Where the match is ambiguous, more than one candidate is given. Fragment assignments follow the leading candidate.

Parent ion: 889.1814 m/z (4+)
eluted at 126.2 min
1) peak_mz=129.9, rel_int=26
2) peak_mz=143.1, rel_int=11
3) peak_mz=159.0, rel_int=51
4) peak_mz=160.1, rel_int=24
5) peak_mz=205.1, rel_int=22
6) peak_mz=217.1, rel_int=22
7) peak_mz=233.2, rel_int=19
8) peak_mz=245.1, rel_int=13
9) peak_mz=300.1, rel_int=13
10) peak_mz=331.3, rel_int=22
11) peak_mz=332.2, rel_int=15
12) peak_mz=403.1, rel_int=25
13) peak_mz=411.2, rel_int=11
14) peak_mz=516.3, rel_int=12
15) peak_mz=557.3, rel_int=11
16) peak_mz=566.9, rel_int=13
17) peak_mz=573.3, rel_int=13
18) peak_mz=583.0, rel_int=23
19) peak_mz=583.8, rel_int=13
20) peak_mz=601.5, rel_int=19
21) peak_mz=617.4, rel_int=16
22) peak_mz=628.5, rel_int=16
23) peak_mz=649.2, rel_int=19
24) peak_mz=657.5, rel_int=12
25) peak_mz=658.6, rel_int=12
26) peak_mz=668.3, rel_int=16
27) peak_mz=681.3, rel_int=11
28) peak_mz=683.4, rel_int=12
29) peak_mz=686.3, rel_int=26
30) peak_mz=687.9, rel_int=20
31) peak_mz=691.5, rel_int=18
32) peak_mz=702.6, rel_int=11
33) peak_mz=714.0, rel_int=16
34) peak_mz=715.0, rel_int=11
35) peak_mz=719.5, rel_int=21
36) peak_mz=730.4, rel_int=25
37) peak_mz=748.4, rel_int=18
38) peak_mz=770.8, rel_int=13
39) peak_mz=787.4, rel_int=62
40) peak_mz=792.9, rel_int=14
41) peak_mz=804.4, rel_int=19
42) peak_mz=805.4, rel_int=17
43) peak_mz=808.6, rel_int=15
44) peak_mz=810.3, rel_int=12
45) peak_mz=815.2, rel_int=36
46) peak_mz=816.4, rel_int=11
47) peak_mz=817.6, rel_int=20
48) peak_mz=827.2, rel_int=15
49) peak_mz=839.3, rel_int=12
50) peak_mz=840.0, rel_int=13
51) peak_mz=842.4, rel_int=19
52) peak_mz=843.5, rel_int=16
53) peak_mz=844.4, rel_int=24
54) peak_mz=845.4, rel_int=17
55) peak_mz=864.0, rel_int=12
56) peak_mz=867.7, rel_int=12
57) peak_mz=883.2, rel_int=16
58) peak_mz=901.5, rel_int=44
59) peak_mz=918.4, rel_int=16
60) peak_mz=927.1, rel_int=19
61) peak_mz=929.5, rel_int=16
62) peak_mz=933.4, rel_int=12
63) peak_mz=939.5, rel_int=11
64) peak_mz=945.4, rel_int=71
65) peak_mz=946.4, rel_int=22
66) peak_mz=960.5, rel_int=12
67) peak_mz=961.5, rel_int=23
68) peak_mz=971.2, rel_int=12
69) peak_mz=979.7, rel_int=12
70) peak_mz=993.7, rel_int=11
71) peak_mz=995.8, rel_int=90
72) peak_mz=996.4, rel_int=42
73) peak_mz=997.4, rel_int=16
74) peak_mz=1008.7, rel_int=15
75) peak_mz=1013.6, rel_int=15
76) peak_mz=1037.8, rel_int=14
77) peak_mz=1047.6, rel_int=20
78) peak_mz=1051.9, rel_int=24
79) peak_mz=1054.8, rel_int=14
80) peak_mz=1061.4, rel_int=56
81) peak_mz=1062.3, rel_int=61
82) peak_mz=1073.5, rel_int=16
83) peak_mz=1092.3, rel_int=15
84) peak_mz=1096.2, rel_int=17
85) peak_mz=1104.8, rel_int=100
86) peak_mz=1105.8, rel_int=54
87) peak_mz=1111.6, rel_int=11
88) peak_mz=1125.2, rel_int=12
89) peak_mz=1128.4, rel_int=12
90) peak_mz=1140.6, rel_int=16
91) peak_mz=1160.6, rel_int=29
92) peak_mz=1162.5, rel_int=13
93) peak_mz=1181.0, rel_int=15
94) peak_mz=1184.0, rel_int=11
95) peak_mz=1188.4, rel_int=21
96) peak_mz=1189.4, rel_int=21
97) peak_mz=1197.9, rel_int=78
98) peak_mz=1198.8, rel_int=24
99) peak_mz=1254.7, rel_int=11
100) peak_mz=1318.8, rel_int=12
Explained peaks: y2 (331.3), y14 2+ (901.5), y15 2+ (945.4), y16 2+ (995.8), y17 2+ (1061.4), y18 2+ (1104.8), y19 2+ (1197.9), y21 2+ (1318.8), b2 (233.2), b7 (748.4), b9 (918.4), b10 (1047.6), b11 (1160.6), b6-H2O (617.4), b7-H2O (730.4), a2 (205.1), b8-H2O or y12 2+ (787.4), immonium W (159.0)
Putative peptide: MTPFSAIGLELWSMTSDIFFDNFIIC(+57.02)ADRR
Conf.: 99%
Other possibilities: n/a
Formula: C161H241N39O46S3
Calculated monoisotopic mass: 3552.6880 Da
Error: +2.4 ppm
Intensity explained: 34%
Bonds covered: 11 of 29
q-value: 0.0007
Protein's organism: Homo sapiens
Observed mass: 3552.696 Da
Residues whose order the peaks leave open: M1-T2, P3-I7, G8-L9, D17-D28

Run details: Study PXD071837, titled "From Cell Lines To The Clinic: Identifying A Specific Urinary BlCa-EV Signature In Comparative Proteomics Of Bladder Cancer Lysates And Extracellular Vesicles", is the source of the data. Material from Homo sapiens was analysed. Cleaved with trypsin. Acquisition: HCD on Orbitrap Eclipse. Low-resolution MS/MS; allow 0.5 m/z on fragment masses.